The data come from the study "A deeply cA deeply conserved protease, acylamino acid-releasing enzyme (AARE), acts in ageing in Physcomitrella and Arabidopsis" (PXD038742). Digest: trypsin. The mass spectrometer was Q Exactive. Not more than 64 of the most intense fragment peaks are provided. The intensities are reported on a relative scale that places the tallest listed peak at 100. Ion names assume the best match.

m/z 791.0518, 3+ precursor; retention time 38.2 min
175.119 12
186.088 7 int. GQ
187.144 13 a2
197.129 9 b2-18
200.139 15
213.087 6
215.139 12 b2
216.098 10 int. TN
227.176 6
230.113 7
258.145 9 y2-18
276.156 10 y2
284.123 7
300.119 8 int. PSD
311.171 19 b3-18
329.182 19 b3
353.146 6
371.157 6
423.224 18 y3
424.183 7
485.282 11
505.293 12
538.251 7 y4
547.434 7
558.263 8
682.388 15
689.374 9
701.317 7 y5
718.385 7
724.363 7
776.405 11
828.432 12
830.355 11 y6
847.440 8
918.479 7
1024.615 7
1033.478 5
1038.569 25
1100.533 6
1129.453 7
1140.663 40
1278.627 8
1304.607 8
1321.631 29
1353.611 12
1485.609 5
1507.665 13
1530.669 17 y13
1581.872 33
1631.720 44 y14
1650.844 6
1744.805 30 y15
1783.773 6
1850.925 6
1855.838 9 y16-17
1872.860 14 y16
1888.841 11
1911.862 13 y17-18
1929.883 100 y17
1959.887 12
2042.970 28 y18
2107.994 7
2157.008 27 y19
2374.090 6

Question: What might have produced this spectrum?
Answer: LTNLGQLTSASRPSDEYDFEK
Certainty: secure